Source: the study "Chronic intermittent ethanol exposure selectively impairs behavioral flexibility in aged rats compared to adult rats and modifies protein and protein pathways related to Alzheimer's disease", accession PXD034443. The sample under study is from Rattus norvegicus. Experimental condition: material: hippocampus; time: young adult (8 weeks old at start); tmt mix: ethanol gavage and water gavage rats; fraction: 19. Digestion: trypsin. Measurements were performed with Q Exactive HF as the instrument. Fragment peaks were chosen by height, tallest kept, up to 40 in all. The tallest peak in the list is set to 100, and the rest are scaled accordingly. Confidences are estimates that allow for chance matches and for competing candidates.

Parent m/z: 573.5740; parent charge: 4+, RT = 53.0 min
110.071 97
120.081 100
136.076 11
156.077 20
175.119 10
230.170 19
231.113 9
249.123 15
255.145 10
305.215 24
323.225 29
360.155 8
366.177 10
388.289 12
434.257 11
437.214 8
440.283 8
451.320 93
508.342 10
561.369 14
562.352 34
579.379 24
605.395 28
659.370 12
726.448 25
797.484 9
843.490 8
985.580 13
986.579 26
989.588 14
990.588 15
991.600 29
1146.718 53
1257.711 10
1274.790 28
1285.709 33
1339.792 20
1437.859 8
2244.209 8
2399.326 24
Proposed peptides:
  [TMTpro]-SPDRPLSVEVPTEEK[TMTpro]: 60%
Measured neutral mass: 2290.267 Da
Annotation: 451.320: y1, 562.352: y2-H2O, 1285.709: b9, 305.215: whole tag, 1257.711: a9